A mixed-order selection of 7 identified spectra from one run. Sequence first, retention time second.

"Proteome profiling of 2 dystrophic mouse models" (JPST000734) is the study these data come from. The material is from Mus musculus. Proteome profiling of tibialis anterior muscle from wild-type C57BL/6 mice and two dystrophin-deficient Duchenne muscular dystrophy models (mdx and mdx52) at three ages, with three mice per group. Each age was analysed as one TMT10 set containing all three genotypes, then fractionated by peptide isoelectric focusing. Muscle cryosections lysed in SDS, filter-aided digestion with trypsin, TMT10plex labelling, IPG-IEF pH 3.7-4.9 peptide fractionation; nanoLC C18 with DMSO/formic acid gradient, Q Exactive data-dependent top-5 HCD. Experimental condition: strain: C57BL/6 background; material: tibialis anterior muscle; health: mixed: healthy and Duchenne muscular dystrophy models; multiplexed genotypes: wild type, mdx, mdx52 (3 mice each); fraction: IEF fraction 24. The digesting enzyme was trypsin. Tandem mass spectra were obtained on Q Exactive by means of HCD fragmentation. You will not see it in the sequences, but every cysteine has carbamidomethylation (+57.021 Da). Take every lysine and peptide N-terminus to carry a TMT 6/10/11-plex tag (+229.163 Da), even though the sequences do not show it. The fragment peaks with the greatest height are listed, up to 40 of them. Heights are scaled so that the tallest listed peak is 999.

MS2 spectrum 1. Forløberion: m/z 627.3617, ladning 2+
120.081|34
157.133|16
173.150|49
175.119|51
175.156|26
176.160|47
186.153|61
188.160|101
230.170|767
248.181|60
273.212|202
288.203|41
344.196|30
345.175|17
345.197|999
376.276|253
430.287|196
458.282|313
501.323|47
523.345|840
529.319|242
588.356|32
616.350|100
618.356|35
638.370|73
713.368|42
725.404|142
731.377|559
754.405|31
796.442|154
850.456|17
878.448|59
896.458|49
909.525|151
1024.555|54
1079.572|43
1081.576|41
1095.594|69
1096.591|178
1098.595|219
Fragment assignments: 376.276 (y1 +K); 523.345 (y2 +F); 638.370 (y3 +D); 725.404 (y4 +S); 796.442 (y5 +A); 909.525 (y6 +I); 345.197 (b1 +D); 458.282 (b2 +I); 529.319 (b3 +A); 616.350 (b4 +S); 731.377 (b5 +D); 878.448 (b6 +F); 713.368 (b5-H2O); 430.287 (a2); 501.323 (a3); 588.356 (a4); 850.456 (a6); 618.356 (precursor-H2O²⁺); 120.081 (imm. F); 230.170 (tag ion)
Best hit: DIASDFK [near certain, 99%]
tR = 42.1 min

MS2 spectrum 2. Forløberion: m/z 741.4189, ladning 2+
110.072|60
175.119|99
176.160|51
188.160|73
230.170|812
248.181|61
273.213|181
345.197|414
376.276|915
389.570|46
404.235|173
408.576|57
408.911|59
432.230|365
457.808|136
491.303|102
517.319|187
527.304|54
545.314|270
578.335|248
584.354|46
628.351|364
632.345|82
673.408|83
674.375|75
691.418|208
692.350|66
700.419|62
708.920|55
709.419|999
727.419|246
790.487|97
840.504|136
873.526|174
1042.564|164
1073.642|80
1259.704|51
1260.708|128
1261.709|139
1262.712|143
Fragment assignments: 376.276 (y1 +K); 491.303 (y2 +D); 578.335 (y3 +S); 691.418 (y4 +L); 790.487 (y5 +V); 345.197 (b1 +D); 432.230 (b2 +S); 545.314 (b3 +L); 692.350 (b4 +M(+15.99)); 673.408 (y4-H2O); 873.526 (y6-CH4SO); 1073.642 (y8-CH4SO); 527.304 (b3-H2O); 628.351 (b4-CH4SO); 727.419 (b5-CH4SO); 840.504 (b6-CH4SO); 1042.564 (b8-CH4SO); 404.235 (a2); 517.319 (a3); 709.419 (precursor-CH4SO²⁺); 230.170 (tag ion)
Best hit: DSLM(+15.99)VLSDK [near certain, 99%]
tR = 43.8 min

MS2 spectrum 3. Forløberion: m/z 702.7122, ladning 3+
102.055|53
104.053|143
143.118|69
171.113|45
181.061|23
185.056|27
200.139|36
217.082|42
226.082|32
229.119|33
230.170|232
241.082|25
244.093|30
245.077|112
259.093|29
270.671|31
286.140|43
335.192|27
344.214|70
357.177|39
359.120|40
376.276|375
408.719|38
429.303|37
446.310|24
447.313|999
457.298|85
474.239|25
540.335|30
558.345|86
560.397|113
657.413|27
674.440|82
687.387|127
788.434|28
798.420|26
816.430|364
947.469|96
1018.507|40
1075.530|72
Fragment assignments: 376.276 (y1 +K); 447.313 (y2 +A); 560.397 (y3 +I); 674.440 (y4 +N); 344.214 (b1 +N); 457.298 (b2 +L); 558.345 (b3 +T); 687.387 (b4 +E); 816.430 (b5 +E); 947.469 (b6 +M); 1018.507 (b7 +A); 1075.530 (b8 +G); 657.413 (y4-NH3); 540.335 (b3-H2O); 798.420 (b5-H2O); 429.303 (a2); 788.434 (a5); 143.118 (internal-GL-CO); 171.113 (internal-GL); 217.082 (internal-DE-CO); 226.082 (internal-EN-H2O); 229.119 (internal-LD); 241.082 (internal-EE-H2O); 244.093 (internal-EN); 245.077 (internal-DE); 259.093 (internal-EE); 286.140 (internal-GLD); 357.177 (internal-ENI); 359.120 (internal-DEN); 102.055 (imm. E); 104.053 (imm. M); 230.170 (tag ion)
Best hit: NLTEEMAGLDENIAK [near certain, 99%]
tR = 52.5 min

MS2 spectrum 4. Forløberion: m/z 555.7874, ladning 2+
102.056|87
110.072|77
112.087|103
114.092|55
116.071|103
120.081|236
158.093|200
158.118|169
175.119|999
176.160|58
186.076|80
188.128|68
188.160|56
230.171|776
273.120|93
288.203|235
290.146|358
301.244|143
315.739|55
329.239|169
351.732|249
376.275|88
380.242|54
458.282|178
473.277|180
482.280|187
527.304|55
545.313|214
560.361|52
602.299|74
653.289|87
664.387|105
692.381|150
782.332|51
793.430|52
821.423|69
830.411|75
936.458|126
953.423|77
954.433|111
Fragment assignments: 175.119 (y1 +R); 290.146 (y2 +D); 653.289 (y5 +SFE); 782.332 (y6 +E); 329.239 (b1 +V); 458.282 (b2 +E); 545.313 (b3 +S); 692.381 (b4 +F); 821.423 (b5 +E); 936.458 (b6 +D); 158.093 (y1-NH3); 273.120 (y2-NH3); 527.304 (b3-H2O); 301.244 (a1); 664.387 (a4); 793.430 (a5); 102.056 (imm. E); 112.087 (imm. R-NH3); 120.081 (imm. F); 230.171 (tag ion)
Best hit: VESFEDR [near certain, 99%]
tR = 29.6 min

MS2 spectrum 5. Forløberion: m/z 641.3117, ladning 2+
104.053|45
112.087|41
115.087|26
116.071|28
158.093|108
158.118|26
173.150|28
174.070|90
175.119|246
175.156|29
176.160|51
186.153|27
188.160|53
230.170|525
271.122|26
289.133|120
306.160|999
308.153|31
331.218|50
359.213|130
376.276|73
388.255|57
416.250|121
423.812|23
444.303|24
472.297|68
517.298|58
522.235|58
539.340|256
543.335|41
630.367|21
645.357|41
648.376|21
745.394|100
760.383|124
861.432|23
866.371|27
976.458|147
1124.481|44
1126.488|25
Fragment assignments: 175.119 (y1 +R); 306.160 (y2 +M); 522.235 (y4 +TD); 866.371 (y7 +TQD); 416.250 (b1 +W); 517.298 (b2 +T); 645.357 (b3 +Q); 760.383 (b4 +D); 861.432 (b5 +T); 976.458 (b6 +D); 158.093 (y1-NH3); 289.133 (y2-NH3); 388.255 (a1); 104.053 (imm. M); 112.087 (imm. R-NH3); 230.170 (tag ion)
Best hit: WTQDTDMR [near certain, 99%]
tR = 31.7 min

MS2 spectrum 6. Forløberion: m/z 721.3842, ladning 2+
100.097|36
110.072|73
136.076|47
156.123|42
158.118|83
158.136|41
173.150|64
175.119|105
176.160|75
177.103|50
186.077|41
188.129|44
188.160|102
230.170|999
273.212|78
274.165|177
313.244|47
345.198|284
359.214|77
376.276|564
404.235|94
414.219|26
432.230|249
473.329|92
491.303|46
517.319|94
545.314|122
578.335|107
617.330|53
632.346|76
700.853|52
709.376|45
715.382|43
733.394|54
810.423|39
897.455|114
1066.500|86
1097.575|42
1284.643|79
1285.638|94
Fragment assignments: 376.276 (y1 +K); 491.303 (y2 +D); 578.335 (y3 +S); 709.376 (y4 +M); 810.423 (y5 +T); 897.455 (y6 +S); 1097.575 (y8 +SI); 345.198 (b1 +D); 432.230 (b2 +S); 545.314 (b3 +I); 632.346 (b4 +S); 733.394 (b5 +T); 1066.500 (b8 +MSD); 414.219 (b2-H2O); 715.382 (b5-H2O); 404.235 (a2); 517.319 (a3); 230.170 (tag ion)
Best hit: DSISTMSDK [near certain, 99%]
tR = 32.3 min

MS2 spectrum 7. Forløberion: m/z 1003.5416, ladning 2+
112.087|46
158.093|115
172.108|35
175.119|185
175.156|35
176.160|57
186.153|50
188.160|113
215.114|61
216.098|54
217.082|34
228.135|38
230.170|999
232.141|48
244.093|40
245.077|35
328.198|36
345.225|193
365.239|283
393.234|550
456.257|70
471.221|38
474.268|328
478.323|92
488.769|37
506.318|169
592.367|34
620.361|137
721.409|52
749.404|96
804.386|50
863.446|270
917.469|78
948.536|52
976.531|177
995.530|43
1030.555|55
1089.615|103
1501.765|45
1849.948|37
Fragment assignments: 175.119 (y1 +R); 232.141 (y2 +G); 345.225 (y3 +L); 474.268 (y4 +E); 804.386 (y7 +NTD); 917.469 (y8 +I); 1030.555 (y9 +I); 393.234 (b1 +Y); 506.318 (b2 +I); 620.361 (b3 +N); 749.404 (b4 +E); 863.446 (b5 +N); 976.531 (b6 +L); 1089.615 (b7 +I); 158.093 (y1-NH3); 215.114 (y2-NH3); 328.198 (y3-NH3); 456.257 (y4-H2O); 365.239 (a1); 478.323 (a2); 592.367 (a3); 721.409 (a4); 948.536 (a6); 216.098 (internal-NT); 217.082 (internal-TD); 228.135 (internal-IN); 244.093 (internal-NE); 245.077 (internal-DE); 471.221 (internal-INEN); 112.087 (imm. R-NH3); 230.170 (tag ion)
Best hit: YINENLIINTDELGR [near certain, 99%]
tR = 54.3 min